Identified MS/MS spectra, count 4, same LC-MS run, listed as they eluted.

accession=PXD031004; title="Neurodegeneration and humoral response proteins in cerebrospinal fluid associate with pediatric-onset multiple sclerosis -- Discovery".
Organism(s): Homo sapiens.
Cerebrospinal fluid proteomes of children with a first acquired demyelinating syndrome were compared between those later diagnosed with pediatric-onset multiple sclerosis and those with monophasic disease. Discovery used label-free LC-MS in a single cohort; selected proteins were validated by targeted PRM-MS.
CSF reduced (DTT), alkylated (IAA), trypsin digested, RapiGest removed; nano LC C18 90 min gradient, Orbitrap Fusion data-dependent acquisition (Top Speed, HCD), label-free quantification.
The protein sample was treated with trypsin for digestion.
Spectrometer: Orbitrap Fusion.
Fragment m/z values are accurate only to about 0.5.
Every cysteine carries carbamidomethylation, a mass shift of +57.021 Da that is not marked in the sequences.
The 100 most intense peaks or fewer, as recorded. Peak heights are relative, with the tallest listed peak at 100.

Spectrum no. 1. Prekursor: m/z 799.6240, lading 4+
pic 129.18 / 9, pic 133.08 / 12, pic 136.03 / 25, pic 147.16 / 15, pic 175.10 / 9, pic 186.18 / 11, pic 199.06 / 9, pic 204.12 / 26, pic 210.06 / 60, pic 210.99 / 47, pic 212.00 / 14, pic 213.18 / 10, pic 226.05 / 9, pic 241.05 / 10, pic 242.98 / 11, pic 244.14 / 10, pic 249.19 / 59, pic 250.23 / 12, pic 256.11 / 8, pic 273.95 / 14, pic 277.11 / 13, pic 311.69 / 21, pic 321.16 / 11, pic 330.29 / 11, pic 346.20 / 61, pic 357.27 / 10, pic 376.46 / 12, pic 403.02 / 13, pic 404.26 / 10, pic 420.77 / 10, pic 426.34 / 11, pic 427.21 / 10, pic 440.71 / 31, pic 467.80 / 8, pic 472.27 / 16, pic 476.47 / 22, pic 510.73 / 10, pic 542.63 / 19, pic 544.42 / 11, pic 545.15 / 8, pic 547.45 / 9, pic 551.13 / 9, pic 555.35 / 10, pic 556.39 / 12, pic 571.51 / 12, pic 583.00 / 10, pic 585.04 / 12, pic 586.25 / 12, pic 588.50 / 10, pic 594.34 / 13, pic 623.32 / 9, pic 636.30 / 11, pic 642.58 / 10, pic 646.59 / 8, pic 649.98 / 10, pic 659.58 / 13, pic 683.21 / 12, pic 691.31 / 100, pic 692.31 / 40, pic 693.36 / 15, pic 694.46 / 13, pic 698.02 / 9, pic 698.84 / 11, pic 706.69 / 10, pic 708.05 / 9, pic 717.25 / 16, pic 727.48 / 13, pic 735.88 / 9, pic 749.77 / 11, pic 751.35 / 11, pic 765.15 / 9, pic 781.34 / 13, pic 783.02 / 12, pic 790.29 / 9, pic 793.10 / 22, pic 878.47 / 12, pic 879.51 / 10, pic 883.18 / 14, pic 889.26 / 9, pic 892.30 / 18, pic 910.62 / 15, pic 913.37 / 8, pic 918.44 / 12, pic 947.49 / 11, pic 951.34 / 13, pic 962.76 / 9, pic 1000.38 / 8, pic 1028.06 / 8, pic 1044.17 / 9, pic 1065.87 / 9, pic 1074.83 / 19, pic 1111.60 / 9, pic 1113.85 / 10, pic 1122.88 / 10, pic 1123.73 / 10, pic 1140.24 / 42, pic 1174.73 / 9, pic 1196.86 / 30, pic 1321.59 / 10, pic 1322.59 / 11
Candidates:
1. STFSEEANTSSYYPAPAPVMDKYILDNGK: 0.90
Identified fragments: [(129.18, "y1-H2O"), (136.03, "imm Y"), (147.16, "y1"), (186.18, "y2-H2O"), (204.12, "y2"), (659.58, "y6"), (783.02, "b14(2+)"), (1028.06, "y18(2+)"), (1196.86, "y10"), (1322.59, "y24(2+)")]

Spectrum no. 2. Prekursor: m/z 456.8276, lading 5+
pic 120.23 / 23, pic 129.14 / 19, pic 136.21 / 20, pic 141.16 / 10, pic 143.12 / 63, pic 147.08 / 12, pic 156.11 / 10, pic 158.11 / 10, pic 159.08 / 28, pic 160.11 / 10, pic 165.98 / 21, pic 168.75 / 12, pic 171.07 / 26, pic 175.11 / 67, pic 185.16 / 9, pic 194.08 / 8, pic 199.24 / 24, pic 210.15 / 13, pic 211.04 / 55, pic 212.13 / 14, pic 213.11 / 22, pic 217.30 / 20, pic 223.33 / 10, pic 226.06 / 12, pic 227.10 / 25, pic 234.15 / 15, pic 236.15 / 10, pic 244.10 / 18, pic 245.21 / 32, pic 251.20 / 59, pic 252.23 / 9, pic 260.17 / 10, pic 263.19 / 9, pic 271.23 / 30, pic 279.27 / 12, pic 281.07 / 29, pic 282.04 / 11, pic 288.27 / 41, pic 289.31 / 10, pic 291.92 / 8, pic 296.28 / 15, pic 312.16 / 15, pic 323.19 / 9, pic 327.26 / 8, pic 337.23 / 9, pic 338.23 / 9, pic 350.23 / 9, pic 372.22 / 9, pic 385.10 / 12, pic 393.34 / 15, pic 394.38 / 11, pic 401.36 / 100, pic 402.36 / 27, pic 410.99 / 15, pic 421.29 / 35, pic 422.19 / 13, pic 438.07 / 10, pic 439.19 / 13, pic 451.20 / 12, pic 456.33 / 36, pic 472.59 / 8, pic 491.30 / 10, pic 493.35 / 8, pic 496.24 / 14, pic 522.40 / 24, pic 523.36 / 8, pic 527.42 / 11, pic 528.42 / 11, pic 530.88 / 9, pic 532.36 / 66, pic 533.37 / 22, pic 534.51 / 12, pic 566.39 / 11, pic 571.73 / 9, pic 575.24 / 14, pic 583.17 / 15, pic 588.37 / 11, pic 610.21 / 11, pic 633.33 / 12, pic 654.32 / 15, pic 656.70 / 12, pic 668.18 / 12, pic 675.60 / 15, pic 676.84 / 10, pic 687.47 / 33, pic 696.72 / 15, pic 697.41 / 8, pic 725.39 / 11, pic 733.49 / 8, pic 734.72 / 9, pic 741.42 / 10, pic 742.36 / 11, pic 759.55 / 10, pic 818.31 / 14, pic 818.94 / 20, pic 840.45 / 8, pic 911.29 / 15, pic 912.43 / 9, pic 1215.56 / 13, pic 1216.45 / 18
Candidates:
1. AVIHPDYDAASHDQDIMLLR: 0.99
Identified fragments: [(136.21, "imm Y"), (143.12, "a2"), (158.11, "y1-NH3"), (171.07, "b2"), (175.11, "y1"), (211.04, "b4(2+)"), (271.23, "y2-NH3"), (288.27, "y2"), (393.34, "a4"), (401.36, "y3"), (402.36, "y3 isotope"), (421.29, "b4"), (422.19, "b4 isotope"), (527.42, "b10(2+)"), (532.36, "y4"), (533.37, "y4 isotope"), (633.33, "b6"), (818.31, "b15(2+)")]

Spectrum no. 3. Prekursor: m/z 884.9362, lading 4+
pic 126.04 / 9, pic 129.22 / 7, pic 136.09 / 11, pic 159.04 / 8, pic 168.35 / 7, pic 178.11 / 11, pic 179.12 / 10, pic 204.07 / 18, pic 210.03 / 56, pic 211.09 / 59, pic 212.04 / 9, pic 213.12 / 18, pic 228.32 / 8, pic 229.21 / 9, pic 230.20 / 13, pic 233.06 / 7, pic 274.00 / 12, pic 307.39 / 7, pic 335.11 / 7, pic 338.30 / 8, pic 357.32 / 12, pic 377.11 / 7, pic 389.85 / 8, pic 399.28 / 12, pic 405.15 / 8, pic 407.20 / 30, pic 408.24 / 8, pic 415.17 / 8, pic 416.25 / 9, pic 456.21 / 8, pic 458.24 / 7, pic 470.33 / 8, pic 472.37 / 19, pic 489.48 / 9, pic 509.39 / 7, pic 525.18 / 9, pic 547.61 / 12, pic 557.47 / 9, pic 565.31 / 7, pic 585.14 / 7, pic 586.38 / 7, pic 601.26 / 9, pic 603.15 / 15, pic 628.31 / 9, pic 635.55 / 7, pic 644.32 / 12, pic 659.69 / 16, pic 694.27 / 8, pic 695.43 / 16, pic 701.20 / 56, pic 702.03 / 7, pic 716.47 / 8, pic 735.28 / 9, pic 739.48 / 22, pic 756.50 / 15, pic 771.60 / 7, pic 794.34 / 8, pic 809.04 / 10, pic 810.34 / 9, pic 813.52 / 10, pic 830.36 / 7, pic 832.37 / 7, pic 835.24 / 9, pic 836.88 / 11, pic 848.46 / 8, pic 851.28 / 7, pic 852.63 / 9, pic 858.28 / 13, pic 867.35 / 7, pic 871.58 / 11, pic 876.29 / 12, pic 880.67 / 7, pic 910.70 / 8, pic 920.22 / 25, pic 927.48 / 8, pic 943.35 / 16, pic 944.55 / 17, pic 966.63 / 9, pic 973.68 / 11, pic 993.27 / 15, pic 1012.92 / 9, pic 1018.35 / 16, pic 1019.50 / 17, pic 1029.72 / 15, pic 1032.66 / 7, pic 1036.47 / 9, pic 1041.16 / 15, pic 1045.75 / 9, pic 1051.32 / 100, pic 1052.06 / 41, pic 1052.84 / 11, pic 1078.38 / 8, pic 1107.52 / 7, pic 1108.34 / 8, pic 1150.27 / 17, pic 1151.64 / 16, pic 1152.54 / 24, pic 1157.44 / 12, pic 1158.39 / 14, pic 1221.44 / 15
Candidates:
1. LDSTSGGYWEQVIPAGGRPPAATGHSMVFHAPSR: 0.90
Identified fragments: [(136.09, "imm Y"), (159.04, "imm W"), (211.09, "b2-H2O"), (229.21, "b2"), (399.28, "b4-H2O"), (407.20, "y7(2+)"), (701.20, "y21(3+)"), (813.52, "y7"), (880.67, "precursor-H2O(4+)"), (927.48, "y8-NH3"), (944.55, "y8"), (1041.16, "y30(3+)"), (1051.32, "y21(2+)"), (1078.38, "b10-H2O"), (1107.52, "y22(2+)"), (1151.64, "y10-NH3"), (1157.44, "y23(2+)"), (1221.44, "y24(2+)")]

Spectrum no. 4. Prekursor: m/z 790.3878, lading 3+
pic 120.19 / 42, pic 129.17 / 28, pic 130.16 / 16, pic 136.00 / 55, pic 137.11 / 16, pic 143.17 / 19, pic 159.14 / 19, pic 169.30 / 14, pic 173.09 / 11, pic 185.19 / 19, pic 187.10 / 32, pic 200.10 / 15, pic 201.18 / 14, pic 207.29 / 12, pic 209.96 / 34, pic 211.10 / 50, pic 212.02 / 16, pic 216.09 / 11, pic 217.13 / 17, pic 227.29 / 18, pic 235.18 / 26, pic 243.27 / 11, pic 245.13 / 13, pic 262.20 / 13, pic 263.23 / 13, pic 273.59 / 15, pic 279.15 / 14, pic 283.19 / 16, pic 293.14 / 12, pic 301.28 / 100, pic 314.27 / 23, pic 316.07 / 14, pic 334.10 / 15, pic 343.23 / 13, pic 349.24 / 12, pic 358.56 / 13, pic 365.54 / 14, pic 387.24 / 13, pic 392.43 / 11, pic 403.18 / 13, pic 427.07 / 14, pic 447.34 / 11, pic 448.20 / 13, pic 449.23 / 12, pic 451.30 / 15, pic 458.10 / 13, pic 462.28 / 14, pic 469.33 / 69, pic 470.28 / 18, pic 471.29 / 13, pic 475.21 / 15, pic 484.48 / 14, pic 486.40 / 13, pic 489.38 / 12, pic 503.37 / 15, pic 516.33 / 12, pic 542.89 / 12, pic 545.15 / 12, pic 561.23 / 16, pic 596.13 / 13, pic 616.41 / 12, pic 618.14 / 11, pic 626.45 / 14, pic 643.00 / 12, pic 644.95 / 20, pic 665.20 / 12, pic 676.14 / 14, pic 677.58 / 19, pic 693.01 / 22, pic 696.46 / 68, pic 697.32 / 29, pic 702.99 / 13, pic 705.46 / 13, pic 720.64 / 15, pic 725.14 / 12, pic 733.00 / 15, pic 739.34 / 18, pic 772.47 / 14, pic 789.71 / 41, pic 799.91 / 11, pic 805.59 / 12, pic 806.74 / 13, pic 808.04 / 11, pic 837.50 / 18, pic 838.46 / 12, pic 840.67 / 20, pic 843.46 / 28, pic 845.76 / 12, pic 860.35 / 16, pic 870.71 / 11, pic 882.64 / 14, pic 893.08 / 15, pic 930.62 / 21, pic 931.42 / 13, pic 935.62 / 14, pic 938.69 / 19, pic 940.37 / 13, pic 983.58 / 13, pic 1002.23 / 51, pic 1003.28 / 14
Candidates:
1. GEFNLMNLDYEISFGGIPAPGK: 0.99
Identified fragments: [(120.19, "imm F"), (129.17, "y1-H2O"), (136.00, "imm Y"), (159.14, "a2"), (187.10, "b2"), (283.19, "y3-H2O"), (301.28, "y3"), (334.10, "b3"), (448.20, "b4"), (451.30, "y5-H2O"), (469.33, "y5"), (470.28, "y5 isotope"), (561.23, "b5"), (696.46, "y8"), (697.32, "y8 isotope"), (837.50, "b14(2+)"), (843.46, "y9"), (930.62, "y10"), (931.42, "y10 isotope")]